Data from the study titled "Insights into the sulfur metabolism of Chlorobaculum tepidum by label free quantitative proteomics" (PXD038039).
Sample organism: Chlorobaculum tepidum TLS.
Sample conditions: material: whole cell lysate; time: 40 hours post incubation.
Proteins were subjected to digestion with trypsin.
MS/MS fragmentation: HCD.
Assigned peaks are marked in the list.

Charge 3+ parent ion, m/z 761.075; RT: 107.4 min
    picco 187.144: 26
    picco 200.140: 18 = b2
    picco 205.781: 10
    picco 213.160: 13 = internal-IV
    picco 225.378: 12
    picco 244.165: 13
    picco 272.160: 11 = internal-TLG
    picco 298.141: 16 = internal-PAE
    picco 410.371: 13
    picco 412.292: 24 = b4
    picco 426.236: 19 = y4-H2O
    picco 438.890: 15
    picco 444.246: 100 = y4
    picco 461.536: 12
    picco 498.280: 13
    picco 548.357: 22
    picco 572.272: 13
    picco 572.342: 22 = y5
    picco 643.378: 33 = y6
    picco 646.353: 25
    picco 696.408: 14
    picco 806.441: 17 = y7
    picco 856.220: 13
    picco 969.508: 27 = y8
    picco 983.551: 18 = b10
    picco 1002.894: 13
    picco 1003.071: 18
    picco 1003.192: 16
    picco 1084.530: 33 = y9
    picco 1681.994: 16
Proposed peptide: KAIVTLGDGQTIDYYAKPAEK (highly likely, 90%)
Mods: none
Chemical formula: C103H165N25O33
Calculated mass: 2280.2002 Da
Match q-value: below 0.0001
From protein: Large ribosomal subunit protein uL23 (rplW, Q8KAH4)
Position in protein: 80-100
Organism: Chlorobaculum tepidum
Order not shown by the fragments: K1-A2, I3-V4, T5-Q10, T11-I12, P18-K21